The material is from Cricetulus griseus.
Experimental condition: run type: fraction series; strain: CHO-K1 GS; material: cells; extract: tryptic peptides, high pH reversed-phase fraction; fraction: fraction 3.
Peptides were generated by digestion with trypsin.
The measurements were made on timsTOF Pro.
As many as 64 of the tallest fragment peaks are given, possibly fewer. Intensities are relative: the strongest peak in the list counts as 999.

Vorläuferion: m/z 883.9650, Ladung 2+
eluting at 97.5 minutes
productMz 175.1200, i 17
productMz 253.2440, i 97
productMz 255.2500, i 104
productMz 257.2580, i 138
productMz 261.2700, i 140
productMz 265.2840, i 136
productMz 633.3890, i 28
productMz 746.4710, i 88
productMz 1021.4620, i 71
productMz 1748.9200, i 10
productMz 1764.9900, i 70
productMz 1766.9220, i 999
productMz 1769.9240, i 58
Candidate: [TMTpro]-QTVIPPPMC[Carbamidomethyl]TYR (0.90)
PTMs: a TMTpro tag on the N-terminus and carbamidomethylation on C9; Formula: C72[13C]7H128N18[15N]2O21S2; Theoretical neutral mass: 1765.9180 Da; Precursor error: -1.4 ppm; Share of listed intensity explained: 62%; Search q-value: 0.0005; Measured neutral mass: 1765.915 Da; Order taken from the database: Q1-V3, P5-Y11
Fragment ions:
1766.9220,p
746.4710,b4
1021.4620,y8
633.3890,b3
175.1200,y1